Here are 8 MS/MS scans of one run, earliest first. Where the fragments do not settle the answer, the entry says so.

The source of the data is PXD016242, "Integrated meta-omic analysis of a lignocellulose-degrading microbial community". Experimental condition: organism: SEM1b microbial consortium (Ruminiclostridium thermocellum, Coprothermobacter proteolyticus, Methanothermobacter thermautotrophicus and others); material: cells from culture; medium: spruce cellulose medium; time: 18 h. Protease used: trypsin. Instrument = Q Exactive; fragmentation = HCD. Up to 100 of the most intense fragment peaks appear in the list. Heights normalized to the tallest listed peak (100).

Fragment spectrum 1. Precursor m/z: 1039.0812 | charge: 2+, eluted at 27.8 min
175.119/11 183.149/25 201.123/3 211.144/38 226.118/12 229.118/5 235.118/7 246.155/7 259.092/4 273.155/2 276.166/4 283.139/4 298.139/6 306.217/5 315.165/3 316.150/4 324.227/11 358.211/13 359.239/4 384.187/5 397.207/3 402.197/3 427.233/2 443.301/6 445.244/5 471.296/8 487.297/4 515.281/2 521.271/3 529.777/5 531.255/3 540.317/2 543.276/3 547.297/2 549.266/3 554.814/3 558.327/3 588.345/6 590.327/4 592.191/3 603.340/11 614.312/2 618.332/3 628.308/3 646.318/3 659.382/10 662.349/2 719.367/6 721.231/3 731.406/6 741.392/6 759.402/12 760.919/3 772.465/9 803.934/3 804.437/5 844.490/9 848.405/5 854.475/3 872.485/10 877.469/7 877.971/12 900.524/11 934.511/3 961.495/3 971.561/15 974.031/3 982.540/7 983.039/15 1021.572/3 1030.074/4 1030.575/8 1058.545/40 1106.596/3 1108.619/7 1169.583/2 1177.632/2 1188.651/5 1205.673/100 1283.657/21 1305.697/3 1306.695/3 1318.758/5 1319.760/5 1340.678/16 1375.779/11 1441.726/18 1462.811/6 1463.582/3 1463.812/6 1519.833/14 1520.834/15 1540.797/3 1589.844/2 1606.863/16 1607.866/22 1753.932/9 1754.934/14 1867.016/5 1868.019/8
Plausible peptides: {"LPIFSGSGLPHAQLTAQIAR": "75%", "something else": "25%"}
Precursor neutral mass: 2076.148 Da
Fragment assignments: 175.119 (y1) | 183.149 (a2) | 211.144 (b2) | 235.118 (int(PH)) | 246.155 (y2) | 306.217 (b3-H2O) | 315.165 (int(GSGL)) | 324.227 (b3) | 358.211 (int(PIF)) | 359.239 (y3) | 443.301 (a4) | 445.244 (int(PIFS)) | 471.296 (b4) | 487.297 (y4) | 540.317 (b5-H2O) | 547.297 (int(PHAQL)) | 554.814 (y10 2+) | 558.327 (b5) | 603.340 (y11 2+) | 659.382 (y6) | 731.406 (a8) | 741.392 (b8-H2O) | 759.402 (b8) | 772.465 (y7) | 803.934 (y16 2+) | 804.437 (y16 2+ iso1) | 844.490 (a9) | 854.475 (b9-H2O) | 872.485 (b9) | 877.469 (y17 2+) | 877.971 (y17 2+ iso1) | 900.524 (y8) | 971.561 (y9) | 974.031 (y19-NH3 2+) | 982.540 (y19 2+) | 983.039 (y19 2+ iso1) | 1030.074 (p-H2O 2+) | 1030.575 (p-NH3 2+) | 1106.596 (b11) | 1108.619 (y10) | 1177.632 (b12) | 1188.651 (y11-NH3) | 1205.673 (y11) | 1305.697 (b13) | 1306.695 (b13 iso1) | 1318.758 (y12) | 1319.760 (y12 iso1) | 1375.779 (y13) | 1462.811 (y14) | 1463.812 (y14 iso1) | 1519.833 (b15) | 1520.834 (b15 iso1) | 1589.844 (y16-NH3) | 1606.863 (y16) | 1607.866 (y16 iso1) | 1753.932 (y17) | 1754.934 (y17 iso1) | 1867.016 (y18) | 1868.019 (y18 iso1)

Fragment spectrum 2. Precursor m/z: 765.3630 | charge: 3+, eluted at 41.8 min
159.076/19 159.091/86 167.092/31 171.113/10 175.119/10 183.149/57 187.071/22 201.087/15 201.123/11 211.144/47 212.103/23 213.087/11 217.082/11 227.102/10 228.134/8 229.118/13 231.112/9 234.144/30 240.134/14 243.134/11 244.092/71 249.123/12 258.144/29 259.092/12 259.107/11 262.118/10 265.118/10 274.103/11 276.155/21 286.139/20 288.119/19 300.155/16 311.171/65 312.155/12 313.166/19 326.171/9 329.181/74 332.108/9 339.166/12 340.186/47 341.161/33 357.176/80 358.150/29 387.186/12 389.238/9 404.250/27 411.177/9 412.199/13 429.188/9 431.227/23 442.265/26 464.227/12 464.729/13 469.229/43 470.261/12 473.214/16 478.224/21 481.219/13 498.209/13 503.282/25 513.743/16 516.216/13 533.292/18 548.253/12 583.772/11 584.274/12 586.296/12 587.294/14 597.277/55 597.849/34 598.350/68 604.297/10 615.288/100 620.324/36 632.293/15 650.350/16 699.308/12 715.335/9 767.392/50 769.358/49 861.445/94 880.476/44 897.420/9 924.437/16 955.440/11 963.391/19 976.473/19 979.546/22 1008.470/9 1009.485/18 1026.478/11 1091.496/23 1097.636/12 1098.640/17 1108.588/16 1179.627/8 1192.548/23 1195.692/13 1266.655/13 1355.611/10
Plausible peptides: {"ADGIIPLEEYTDDPNFNIEK at M+1": "90%"}
Share of listed intensity explained: 34%
Protein's organism: Acetivibrio thermocellus
Precursor neutral mass: 2293.067 Da (M+1 peak)
Residues the ladder does not order: A1-D2, P6-E9, P14-N15, E19-K20
Fragment assignments: 159.076 (a2) | 187.071 (b2) | 244.092 (b3) | 258.144 (y2-H2O) | 276.155 (y2) | 286.139 (int(DGI)) | 329.181 (a4) | 332.108 (int(TDD)) | 339.166 (b4-H2O) | 340.186 (int(PLE)) | 357.176 (b4) | 389.238 (y3) | 431.227 (y7 2+) | 442.265 (a5) | 469.229 (int(PLEE)) | 470.261 (b5) | 473.214 (int(PNFN)) | 503.282 (y4) | 586.296 (int(PNFNI)) | 587.294 (int(PNFNI) iso1) | 632.293 (int(PLEEY)) | 650.350 (y5) | 715.335 (int(PNFNIE)) | 861.445 (y7) | 976.473 (y8) | 1091.496 (y9) | 1192.548 (y10) | 1355.611 (y11)

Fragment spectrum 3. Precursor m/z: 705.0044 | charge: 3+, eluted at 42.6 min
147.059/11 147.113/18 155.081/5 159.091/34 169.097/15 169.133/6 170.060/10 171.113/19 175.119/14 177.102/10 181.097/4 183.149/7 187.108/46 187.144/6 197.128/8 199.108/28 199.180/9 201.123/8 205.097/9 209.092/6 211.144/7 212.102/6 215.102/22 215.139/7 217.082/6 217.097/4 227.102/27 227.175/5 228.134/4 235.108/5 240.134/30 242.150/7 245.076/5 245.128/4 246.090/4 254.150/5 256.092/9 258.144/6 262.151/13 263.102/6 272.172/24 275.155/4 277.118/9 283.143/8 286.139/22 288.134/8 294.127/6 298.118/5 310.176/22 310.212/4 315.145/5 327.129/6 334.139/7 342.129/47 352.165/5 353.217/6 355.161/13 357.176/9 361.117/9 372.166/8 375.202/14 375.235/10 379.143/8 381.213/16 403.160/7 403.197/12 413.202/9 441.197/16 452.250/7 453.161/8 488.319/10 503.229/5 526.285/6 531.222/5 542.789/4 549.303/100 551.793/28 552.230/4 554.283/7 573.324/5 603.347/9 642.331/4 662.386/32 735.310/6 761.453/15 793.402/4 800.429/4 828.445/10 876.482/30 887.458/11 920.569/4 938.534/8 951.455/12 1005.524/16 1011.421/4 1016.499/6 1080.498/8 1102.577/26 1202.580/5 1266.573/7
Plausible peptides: {"AVDAC[Propionamide]FGFEPEDVLPAAYK": "90%"}
Share of listed intensity explained: 46%
Protein's organism: Methanothermobacter thermautotrophicus
Precursor neutral mass: 2111.991 Da
Residues the ladder does not order: A1-V2, F6-G7, F8-E9
Fragment assignments: 147.113 (y1) | 171.113 (b2) | 240.134 (int(PAA)) | 258.144 (a3) | 275.155 (y5 2+) | 286.139 (b3) | 310.176 (y2) | 310.212 (int(VLP)) | 334.139 (int(GFE)) | 342.129 (int(PED)) | 352.165 (int(FGF)) | 353.217 (int(LPAA)) | 357.176 (b4) | 361.117 (int(DAC[Propionamide])) | 379.143 (int(C[Propionamide]FG)) | 381.213 (y3) | 403.197 (int(PAAY)) | 441.197 (int(PEDV)) | 452.250 (y4) | 503.229 (a5) | 531.222 (b5) | 542.789 (y10-H2O 2+) | 549.303 (y5) | 551.793 (y10 2+) | 554.283 (int(PEDVL)) | 662.386 (y6) | 735.310 (b7) | 761.453 (y7) | 876.482 (y8) | 1005.524 (y9) | 1011.421 (b9) | 1102.577 (y10)

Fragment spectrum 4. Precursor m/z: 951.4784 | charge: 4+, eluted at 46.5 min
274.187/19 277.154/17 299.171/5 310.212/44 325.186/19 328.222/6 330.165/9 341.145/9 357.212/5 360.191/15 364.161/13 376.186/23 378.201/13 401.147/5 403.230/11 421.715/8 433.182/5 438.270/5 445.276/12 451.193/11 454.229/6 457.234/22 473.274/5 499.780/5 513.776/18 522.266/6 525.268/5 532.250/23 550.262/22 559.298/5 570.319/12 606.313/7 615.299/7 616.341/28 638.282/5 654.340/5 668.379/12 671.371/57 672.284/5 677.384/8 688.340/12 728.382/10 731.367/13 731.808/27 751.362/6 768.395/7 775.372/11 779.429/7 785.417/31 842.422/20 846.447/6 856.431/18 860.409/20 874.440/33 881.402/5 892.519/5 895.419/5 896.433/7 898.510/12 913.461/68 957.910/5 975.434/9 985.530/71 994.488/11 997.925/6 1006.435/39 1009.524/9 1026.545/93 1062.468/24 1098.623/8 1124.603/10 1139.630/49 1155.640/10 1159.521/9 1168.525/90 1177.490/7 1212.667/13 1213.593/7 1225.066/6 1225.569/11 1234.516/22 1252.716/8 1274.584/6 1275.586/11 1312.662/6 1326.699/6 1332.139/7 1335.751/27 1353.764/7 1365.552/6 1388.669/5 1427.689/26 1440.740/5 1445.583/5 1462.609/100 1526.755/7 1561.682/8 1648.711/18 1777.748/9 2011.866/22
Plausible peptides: {"KIDEELNAILLTIPNIPHESVPMGDSDEDNVEVR at M+1": "99%"}
Share of listed intensity explained: 66%
Protein's organism: Acetivibrio thermocellus
Precursor neutral mass: 3801.884 Da (M+1 peak)
Residues the ladder does not order: K1-D3, P14-I16, N30-V31, V33-R34
Fragment assignments: 274.187 (y2) | 299.171 (int(LNA)) | 310.212 (int(LLT-H2O)) | 325.186 (int(IPN)) | 328.222 (int(LLT)) | 357.212 (b3) | 364.161 (int(PHE)) | 401.147 (int(PMGD)) | 403.230 (y3) | 421.715 (b7 2+) | 438.270 (int(IPNI)) | 451.193 (int(PHES)) | 457.234 (b8 2+) | 513.776 (b9 2+) | 550.262 (int(PHESV)) | 559.298 (int(PNIPH)) | 570.319 (b10 2+) | 615.299 (b5) | 616.341 (y5) | 668.379 (b12-H2O 2+) | 677.384 (b12 2+) | 688.340 (int(PNIPHE)) | 728.382 (b6) | 731.367 (y6) | 731.808 (y13 2+) | 842.422 (b7) | 860.409 (y7) | 896.433 (b8-NH3) | 913.461 (b8) | 957.910 (y17 2+) | 975.434 (y8) | 997.925 (y18-NH3 2+) | 1006.435 (y18 2+) | 1009.524 (b9-NH3) | 1026.545 (b9) | 1062.468 (y9) | 1139.630 (b10) | 1159.521 (y21-H2O 2+) | 1168.525 (y21 2+) | 1177.490 (y10) | 1225.066 (y22 2+) | 1225.569 (y22 2+ iso1) | 1234.516 (y11) | 1252.716 (b11) | 1275.586 (y23 2+) | 1332.139 (y24 2+) | 1335.751 (b12-H2O) | 1353.764 (b12) | 1365.552 (y12) | 1388.669 (y25 2+) | 1445.583 (y13-NH3) | 1462.609 (y13) | 1561.682 (y14) | 1648.711 (y15) | 1777.748 (y16) | 2011.866 (y18)

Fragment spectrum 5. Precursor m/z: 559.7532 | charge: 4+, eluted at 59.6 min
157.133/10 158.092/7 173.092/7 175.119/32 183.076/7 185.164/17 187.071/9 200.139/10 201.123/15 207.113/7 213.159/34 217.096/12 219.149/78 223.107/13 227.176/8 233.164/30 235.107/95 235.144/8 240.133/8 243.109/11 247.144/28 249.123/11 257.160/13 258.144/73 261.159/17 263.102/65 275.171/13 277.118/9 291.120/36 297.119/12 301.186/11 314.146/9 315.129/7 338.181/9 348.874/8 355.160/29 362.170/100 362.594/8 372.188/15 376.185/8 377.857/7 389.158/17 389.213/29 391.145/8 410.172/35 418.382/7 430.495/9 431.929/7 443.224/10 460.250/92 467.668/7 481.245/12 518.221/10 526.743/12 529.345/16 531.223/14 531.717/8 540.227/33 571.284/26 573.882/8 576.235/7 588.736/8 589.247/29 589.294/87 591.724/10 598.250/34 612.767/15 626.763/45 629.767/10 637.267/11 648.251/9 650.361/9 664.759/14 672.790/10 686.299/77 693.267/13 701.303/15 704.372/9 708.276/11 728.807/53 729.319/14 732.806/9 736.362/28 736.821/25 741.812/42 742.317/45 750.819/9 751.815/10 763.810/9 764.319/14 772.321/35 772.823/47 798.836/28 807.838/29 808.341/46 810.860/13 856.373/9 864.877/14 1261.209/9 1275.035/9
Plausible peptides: {"VFDFLASYVDGFTFEANQK with a calcium ion in place of two protons (+37.947 Da) (unlocalised)": "90%"}
Protein's organism: Acetivibrio thermocellus
Precursor neutral mass: 2234.984 Da
Fragment assignments: 219.149 (a2) | 247.144 (b2) | 257.160 (y2-H2O) | 258.144 (y2-NH3) | 275.171 (y2) | 297.119 (int(EAN-H2O)) | 314.146 (int(ANQ)) | 315.129 (int(EAN)) | 362.170 (b3) | 372.188 (y3-NH3) | 376.185 (int(DFL)) | 389.213 (y3) | 410.172 (int(FDF)) | 443.224 (y4-NH3) | 460.250 (y4) | 571.284 (y5-H2O) | 588.736 (y10-H2O 2+) | 589.294 (y5) | 728.807 (y12 2+) | 736.362 (y6) | 763.810 (y13-NH3 2+) | 764.319 (y13-NH3 2+ iso1) | 772.321 (y13 2+) | 772.823 (y13 2+ iso1) | 798.836 (y14-H2O 2+) | 807.838 (y14 2+) | 808.341 (y14 2+ iso1)

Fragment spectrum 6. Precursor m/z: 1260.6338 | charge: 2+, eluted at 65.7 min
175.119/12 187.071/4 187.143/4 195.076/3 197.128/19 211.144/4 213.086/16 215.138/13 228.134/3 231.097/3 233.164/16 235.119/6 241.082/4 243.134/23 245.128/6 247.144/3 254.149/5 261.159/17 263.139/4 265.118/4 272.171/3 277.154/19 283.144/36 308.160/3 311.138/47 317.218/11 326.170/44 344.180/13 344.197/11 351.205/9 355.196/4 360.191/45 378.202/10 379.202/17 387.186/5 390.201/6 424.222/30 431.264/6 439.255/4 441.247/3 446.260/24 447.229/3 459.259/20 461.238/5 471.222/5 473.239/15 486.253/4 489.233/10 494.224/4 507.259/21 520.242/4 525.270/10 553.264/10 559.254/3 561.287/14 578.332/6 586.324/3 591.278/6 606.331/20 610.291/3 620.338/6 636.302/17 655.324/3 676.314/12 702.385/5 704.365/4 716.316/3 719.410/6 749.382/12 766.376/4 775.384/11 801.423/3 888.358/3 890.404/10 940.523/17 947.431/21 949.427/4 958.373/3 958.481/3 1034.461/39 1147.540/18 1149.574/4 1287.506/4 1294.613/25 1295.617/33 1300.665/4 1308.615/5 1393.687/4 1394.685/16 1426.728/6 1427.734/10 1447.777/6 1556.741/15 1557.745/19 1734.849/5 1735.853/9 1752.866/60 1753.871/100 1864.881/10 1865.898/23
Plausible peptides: {"YFLETLPVYVFISGDVDDEGIK at M+1": "99%"}
Share of listed intensity explained: 61%
Protein's organism: Acetivibrio thermocellus
Precursor neutral mass: 2519.253 Da (M+1 peak)
Residues the ladder does not order: Y1-F2, T5-L6, P7-V8, G20-K22
Fragment assignments: 283.144 (a2) | 311.138 (b2) | 317.218 (y3) | 326.170 (int(LET-H2O)) | 344.180 (int(LET)) | 360.191 (int(PVY)) | 390.201 (int(FLE)) | 424.222 (b3) | 446.260 (y4) | 459.259 (int(PVYV)) | 525.270 (a4) | 553.264 (b4) | 561.287 (y5) | 606.331 (int(PVYVF)) | 636.302 (b5-H2O) | 676.314 (y6) | 719.410 (int(PVYVFI)) | 749.382 (b6-H2O) | 775.384 (y7) | 890.404 (y8) | 947.431 (y9) | 1034.461 (y10) | 1147.540 (y11) | 1294.613 (y12) | 1295.617 (y12 iso1) | 1393.687 (y13) | 1394.685 (y13 iso1) | 1556.741 (y14) | 1557.745 (y14 iso1) | 1734.849 (y16-H2O) | 1735.853 (y16-NH3) | 1752.866 (y16) | 1753.871 (y16 iso1)

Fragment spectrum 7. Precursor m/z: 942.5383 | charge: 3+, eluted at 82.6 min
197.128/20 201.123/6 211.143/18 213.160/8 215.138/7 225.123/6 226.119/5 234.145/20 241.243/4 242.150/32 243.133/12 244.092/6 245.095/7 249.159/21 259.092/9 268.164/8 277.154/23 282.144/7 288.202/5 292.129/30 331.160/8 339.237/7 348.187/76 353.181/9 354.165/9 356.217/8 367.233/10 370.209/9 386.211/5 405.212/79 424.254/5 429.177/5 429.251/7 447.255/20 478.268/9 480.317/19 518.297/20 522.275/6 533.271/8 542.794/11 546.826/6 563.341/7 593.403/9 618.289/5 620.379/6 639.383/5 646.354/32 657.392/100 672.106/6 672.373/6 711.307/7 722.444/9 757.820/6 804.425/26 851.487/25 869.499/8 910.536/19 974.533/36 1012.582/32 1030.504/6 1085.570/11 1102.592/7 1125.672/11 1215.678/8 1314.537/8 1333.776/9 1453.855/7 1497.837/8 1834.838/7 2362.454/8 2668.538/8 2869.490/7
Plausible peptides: {"IYQLQPIGVILEEILQGLM[Oxidation]PLVNSK at M+1": "99%"}
Share of listed intensity explained: 75%
Protein's organism: Acetivibrio thermocellus
Precursor neutral mass: 2824.593 Da (M+1 peak)
Residues the ladder does not order: I1-Y2, P6-V9, L11-I14, G17-L18, P20-L21, S24-K25
Fragment assignments: 211.143 (int(PI)) | 213.160 (int(VI)) | 215.138 (int(LE-CO)) | 225.123 (int(LE-H2O)) | 226.119 (int(QP)) | 234.145 (y2) | 242.150 (int(QL)) | 243.133 (int(LE)) | 245.095 (int(M[Oxidation]P)) | 249.159 (a2) | 259.092 (int(EE)) | 268.164 (int(PIG)) | 277.154 (b2) | 292.129 (int(YQ)) | 331.160 (y3-NH3) | 348.187 (y3) | 356.217 (int(ILE)) | 367.233 (int(PIGV)) | 370.209 (int(QLQ)) | 405.212 (b3) | 424.254 (int(PLVN)) | 447.255 (y4) | 480.317 (int(PIGVI)) | 518.297 (b4) | 533.271 (int(YQLQ)) | 542.794 (y10-H2O 2+) | 593.403 (int(PIGVIL)) | 639.383 (y6-H2O) | 646.354 (b5) | 657.392 (y6) | 804.425 (y7) | 910.536 (y9-CH4SO) | 974.533 (y9) | 1012.582 (b9) | 1085.570 (y10-NH3) | 1102.592 (y10) | 1125.672 (b10) | 1215.678 (y11)

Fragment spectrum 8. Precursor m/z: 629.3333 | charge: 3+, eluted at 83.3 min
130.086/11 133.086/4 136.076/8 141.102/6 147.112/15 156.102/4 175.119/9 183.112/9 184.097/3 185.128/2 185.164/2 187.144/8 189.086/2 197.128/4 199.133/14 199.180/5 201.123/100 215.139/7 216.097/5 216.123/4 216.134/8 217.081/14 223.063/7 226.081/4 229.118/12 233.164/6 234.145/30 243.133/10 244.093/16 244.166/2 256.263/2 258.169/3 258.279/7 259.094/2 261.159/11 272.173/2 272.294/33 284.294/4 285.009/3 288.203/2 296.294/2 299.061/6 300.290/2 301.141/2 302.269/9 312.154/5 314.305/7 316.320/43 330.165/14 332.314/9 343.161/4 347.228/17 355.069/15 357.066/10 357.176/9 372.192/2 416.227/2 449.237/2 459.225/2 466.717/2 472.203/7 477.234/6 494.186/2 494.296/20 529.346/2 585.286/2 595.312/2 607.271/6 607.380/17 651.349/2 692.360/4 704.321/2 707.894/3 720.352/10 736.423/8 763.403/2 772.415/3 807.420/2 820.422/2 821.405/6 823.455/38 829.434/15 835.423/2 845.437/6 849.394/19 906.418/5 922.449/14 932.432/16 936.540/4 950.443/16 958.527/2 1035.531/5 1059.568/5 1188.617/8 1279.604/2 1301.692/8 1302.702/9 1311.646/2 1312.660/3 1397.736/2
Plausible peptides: {"DLNEILETISEIFLSK, carrying a sodium ion in place of a proton (+21.982 Da) at an undetermined site": "90%"}
Protein's organism: Coprothermobacter proteolyticus
Precursor neutral mass: 1884.978 Da
Fragment assignments: 130.086 (y1-NH3) | 147.112 (y1) | 187.144 (int(TI-CO)) | 189.086 (int(SE-CO)) | 197.128 (int(TI-H2O)) | 201.123 (a2) | 215.139 (int(TI)) | 216.097 (int(NE-CO)) | 216.134 (y2-H2O) | 217.081 (int(SE)) | 226.081 (int(NE-H2O)) | 229.118 (b2) | 233.164 (int(IF-CO)) | 234.145 (y2) | 243.133 (int(EI)) | 244.093 (int(NE)) | 261.159 (int(IF)) | 312.154 (int(ISE-H2O)) | 330.165 (int(ISE)) | 343.161 (b3) | 347.228 (y3) | 357.176 (int(LNE)) | 472.203 (b4) | 477.234 (int(SEIF)) | 494.296 (y4) | 585.286 (b5) | 607.380 (y5) | 651.349 (y11 2+) | 707.894 (y12 2+) | 736.423 (y6) | 763.403 (y13-H2O 2+) | 772.415 (y13 2+) | 821.405 (a7) | 823.455 (y7) | 829.434 (y14 2+) | 849.394 (b7) | 922.449 (a8) | 932.432 (b8-H2O) | 936.540 (y8) | 950.443 (b8) | 1188.617 (y10) | 1279.604 (b11) | 1301.692 (y11) | 1302.702 (y11 iso1)